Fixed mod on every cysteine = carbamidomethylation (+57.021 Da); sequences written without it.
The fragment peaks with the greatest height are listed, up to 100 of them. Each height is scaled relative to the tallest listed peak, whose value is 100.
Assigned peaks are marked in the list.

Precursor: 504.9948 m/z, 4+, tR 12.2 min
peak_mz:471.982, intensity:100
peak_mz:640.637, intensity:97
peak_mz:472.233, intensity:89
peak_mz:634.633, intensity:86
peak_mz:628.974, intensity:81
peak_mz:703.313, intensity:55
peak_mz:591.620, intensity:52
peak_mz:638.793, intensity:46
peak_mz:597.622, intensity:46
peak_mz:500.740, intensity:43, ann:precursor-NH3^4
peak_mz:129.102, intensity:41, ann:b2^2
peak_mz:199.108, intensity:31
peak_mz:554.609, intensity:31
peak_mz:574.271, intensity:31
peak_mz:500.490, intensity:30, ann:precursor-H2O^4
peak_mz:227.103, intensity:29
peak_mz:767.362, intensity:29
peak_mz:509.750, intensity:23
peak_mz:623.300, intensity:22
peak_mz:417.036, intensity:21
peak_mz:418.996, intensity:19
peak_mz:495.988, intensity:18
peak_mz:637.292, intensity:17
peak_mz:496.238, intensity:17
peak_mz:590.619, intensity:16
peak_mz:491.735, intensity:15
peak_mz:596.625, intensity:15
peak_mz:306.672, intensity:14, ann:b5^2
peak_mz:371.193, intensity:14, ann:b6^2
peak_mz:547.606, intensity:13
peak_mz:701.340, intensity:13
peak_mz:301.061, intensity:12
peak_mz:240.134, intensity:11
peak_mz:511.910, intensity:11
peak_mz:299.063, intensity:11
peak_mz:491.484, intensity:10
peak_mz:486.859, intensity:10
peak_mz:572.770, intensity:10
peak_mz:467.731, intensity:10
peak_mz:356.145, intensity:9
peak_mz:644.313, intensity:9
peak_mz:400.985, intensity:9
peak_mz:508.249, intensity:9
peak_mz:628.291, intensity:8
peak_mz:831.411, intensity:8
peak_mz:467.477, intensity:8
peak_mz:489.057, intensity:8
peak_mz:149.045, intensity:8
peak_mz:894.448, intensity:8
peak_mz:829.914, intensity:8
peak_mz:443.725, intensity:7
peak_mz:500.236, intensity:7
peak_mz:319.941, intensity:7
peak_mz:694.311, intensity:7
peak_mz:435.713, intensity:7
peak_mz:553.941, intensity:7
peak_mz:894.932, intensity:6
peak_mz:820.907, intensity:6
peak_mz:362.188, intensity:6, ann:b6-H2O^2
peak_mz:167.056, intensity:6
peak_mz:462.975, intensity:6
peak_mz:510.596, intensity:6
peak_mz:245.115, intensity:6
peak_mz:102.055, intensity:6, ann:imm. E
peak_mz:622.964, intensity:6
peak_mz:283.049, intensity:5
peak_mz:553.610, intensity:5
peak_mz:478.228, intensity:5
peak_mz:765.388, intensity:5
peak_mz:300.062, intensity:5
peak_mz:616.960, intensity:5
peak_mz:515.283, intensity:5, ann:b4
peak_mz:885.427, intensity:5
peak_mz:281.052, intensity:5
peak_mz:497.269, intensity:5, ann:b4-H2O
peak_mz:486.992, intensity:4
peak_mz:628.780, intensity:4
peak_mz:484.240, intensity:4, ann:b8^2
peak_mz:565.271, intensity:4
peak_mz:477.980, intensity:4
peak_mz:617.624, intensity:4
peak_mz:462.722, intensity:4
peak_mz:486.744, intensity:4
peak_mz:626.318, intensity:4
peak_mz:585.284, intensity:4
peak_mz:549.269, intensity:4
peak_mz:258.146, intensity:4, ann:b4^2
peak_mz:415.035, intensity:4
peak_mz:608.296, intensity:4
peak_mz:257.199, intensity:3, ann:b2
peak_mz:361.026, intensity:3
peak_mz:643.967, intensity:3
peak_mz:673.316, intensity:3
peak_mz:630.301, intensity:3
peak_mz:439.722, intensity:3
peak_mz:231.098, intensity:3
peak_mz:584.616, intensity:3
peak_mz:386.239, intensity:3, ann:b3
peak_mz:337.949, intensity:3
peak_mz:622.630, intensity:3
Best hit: KKEEPEPETEAVSSSQEI
Match confidence: high, 90%
Calculated monoisotopic mass: 2015.9535 Da
Cleavages seen: 6 of 17
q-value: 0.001
Protein match: Zinc finger MYND domain-containing protein 11 (ZMYND11, Q15326)
Residues: 407-424
Residues whose order the peaks leave open: P7-E8, T9-I18

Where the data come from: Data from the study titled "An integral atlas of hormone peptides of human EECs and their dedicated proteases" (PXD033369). Source organism: Homo sapiens. Conditions of this sample: genotype: wild type. Prep note: protease digestion skipped. Instrument | Orbitrap Exploris 480.